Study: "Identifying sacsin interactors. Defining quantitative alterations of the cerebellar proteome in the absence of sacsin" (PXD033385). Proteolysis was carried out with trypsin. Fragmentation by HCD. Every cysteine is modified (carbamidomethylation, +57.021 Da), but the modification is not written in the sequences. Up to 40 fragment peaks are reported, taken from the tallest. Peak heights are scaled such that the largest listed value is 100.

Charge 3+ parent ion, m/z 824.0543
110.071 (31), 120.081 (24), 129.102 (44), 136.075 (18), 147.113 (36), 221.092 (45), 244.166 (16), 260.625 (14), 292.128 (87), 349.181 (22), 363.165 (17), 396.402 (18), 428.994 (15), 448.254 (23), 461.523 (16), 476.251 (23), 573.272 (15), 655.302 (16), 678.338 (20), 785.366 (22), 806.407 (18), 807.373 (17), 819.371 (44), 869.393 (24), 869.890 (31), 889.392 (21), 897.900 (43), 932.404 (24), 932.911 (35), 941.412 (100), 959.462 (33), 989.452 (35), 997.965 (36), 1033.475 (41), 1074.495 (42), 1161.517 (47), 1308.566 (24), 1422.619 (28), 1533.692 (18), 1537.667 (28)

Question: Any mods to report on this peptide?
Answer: None.

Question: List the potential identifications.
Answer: GYALALSGTVDNFSDSGHSEISSR
Probability correct: 0.99
Other candidates: none close

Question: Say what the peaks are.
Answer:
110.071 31 H immonium
120.081 24 F immonium
129.102 44 ?
136.075 18 Y immonium
147.113 36 ?
221.092 45 b2
244.166 16 ?
260.625 14 ?
292.128 87 b3
349.181 22 y3
363.165 17 ?
396.402 18 ?
428.994 15 ?
448.254 23 a5
461.523 16 ?
476.251 23 b5
573.272 15 ?
655.302 16 ?
678.338 20 y6
785.366 22 ?
806.407 18 ?
807.373 17 ?
819.371 44 ?
869.393 24 y16^2+
869.890 31 y16^2+ 13C
889.392 21 y17-17^2+
897.900 43 y17^2+
932.404 24 y18-18^2+
932.911 35 y18-17^2+
941.412 100 y18^2+
959.462 33 y9
989.452 35 y19-17^2+
997.965 36 y19^2+
1033.475 41 y20^2+
1074.495 42 y10
1161.517 47 y11
1308.566 24 y12
1422.619 28 y13
1533.692 18 ?
1537.667 28 y14

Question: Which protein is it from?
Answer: Rap guanine nucleotide exchange factor 2 (Rapgef2, Q8CHG7, Mus musculus), residues 1127 to 1150.

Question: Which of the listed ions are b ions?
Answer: b2, b3 and b5.

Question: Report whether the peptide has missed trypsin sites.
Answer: Missed cleavages: none.